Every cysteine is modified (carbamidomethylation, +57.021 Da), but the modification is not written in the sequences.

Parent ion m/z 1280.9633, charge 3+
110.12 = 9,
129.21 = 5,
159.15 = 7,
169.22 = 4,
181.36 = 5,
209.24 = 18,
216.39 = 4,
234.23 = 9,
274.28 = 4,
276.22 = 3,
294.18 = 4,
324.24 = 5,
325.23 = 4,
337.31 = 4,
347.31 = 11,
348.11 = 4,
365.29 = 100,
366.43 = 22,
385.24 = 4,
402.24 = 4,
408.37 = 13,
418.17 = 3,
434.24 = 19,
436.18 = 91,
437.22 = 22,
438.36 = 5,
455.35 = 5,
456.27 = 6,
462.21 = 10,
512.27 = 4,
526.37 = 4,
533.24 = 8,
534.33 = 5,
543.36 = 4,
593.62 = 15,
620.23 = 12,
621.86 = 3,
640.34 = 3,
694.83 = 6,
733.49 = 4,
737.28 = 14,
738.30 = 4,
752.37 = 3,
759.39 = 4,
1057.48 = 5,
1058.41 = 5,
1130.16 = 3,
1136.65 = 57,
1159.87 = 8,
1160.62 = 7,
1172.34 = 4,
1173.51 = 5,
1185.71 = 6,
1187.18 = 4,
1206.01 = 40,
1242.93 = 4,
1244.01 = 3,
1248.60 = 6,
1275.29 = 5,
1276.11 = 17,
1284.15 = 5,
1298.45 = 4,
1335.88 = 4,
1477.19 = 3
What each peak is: 110.12 = imm(H), 159.15 = imm(W), 234.23 = y2, 337.31 = a3, 347.31 = y3, 365.29 = b3, 366.43 = b3 13C, 418.17 = b4-H2O, 434.24 = y4, 436.18 = b4, 437.22 = b4 13C, 593.62 = y11^2, 620.23 = y6, 733.49 = y7, 759.39 = b7, 1057.48 = y10, 1136.65 = b31^3, 1172.34 = b11, 1185.71 = y11
Rank 1: VQHAPPEMGPQPSAEASWQFFMSDKPLNLSVSLSK, probable, 90%
PTMs: none
Calculated mass: 3839.8651 Da
Precursor mass error: +0.8 ppm
Protein's organism: Mus musculus
Observed mass: 3839.868 Da

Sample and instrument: Sample source (organism): Mus musculus. Recorded for this sample: material: retina; genotype: RhoP23H/WT heterozygous; health: retinitis pigmentosa model (autosomal dominant). Cleavage enzyme: trypsin. Acquisition details: instrument Orbitrap Fusion Lumos, fragmentation HCD. Fragment masses are of low resolution, good to about 0.5 m/z.